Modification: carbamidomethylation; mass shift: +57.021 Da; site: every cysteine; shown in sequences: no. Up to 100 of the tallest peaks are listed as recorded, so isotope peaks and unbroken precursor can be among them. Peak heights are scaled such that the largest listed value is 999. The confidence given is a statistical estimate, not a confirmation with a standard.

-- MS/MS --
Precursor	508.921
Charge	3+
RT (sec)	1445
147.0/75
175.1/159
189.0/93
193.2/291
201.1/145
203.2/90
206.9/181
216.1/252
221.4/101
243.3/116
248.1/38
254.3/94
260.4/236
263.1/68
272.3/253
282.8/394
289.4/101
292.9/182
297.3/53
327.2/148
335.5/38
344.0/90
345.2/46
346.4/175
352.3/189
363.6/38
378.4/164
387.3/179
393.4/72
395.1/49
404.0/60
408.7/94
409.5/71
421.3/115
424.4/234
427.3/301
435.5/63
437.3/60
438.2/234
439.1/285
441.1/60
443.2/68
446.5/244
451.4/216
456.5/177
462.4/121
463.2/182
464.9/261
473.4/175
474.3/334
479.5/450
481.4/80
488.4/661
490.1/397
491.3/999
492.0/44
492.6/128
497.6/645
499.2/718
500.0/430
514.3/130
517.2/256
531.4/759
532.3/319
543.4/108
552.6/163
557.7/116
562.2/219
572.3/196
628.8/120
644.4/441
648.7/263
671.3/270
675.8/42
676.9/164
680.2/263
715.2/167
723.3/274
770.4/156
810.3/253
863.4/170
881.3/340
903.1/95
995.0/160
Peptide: CSKYEAAALENIR
Match confidence: confident
PTMs: only the fixed ones | Backbone bonds with an ion: 6 of 12 | Protein's organism: Anaerotignum neopropionicum | Residues the ladder does not order: C1-S2, K3-A7, N11-I12
Fragment matches: 175.1 -> y1; 248.1 -> b2; 441.1 -> b8^2+; 497.6 -> b9^2+; 514.3 -> y4-17; 531.4 -> y4; 532.3 -> y4 13C; 562.2 -> b10^2+; 644.4 -> y5; 675.8 -> b12^2+; 715.2 -> y6; 810.3 -> b7; 881.3 -> b8

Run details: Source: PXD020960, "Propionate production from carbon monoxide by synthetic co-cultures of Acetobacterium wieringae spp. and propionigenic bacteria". Species listed for the study: Acetobacterium wieringae and Anaerotignum neopropionicum DSM 3847. Cell pellets lysed in SDS buffer with sonication; 60 µg protein run shortly on SDS-PAGE, lane cut into four slices, reduced, alkylated, in-gel trypsin digested, C18 cleanup; nanoLC C18 reversed phase, LTQ-Orbitrap XL positive mode, data-dependent CID MS/MS, label-free quantitation. Sample conditions: strain: Acetobacterium wieringae strain JM + Anaerotignum neopropionicum DSM 3847; material: cell pellet; treatment: carbon monoxide with 20 mM acetate; medium: basal medium with 1 mM formate, 0.1 g/L yeast extract, 20 mM acetate, CO/N2/CO2 (50:30:20) headspace; time: day 15; extract: SDS lysate, in-gel trypsin digest; fraction: gel slice 2. Proteolysis was carried out with trypsin. How were the ions fragmented? By CID. Fragments were measured at unit resolution, so match them within 0.5 m/z.